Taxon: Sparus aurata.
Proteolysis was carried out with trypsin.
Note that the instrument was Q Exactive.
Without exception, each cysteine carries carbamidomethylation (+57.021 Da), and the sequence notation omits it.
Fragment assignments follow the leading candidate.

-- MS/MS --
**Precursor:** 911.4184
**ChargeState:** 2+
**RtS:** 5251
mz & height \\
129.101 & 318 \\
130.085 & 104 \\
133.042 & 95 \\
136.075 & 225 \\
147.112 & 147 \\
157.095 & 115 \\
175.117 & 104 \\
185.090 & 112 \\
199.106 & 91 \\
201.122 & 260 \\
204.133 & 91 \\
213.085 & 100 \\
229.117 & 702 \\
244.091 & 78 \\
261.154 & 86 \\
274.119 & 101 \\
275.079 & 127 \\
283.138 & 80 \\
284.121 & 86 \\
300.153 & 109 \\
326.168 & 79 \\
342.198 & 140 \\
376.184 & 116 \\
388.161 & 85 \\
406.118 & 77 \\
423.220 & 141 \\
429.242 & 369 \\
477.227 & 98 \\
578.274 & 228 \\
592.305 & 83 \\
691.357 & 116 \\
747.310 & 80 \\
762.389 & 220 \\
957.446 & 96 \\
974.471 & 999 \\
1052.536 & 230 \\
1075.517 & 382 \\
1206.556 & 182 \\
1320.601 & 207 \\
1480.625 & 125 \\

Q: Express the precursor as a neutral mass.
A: Subtract 1.00728 from the m/z and multiply the result by 2: 1820.822 Da.

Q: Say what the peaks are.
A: 147.112 = y1 +K | 477.227 = y4 +DNT | 578.274 = y5 +T | 691.357 = y6 +L | 762.389 = y7 +A | 974.471 = y9 +PD | 1075.517 = y10 +T | 1206.556 = y11 +M | 1320.601 = y12 +N | 1480.625 = y13 +C | 229.117 = b2 +VE | 342.198 = b3 +I | 747.310 = b6 +CNM | 129.101 = y1-18 | 130.085 = y1-17 | 957.446 = y9-17 | 201.122 = a2 | 185.090 = PD-28 internal | 199.106 = TP internal | 213.085 = PD internal | 274.119 = IC internal | 275.079 = CN internal | 284.121 = PDA internal | 300.153 = DAL internal | 388.161 = ICN internal | 406.118 = CNM internal | 133.042 = imm(C(cam))

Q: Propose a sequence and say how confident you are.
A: VEICNMTPDALTDNTK
Probability: 0.99
Lower-ranked matches: none close

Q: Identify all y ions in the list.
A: y1, y4, y5, y6, y7, y9, y10, y11, y12 and y13.

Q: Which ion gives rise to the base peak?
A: m/z 974.471 represents y9, namely the last 9 residues (PDALTDNTK), charge 1+.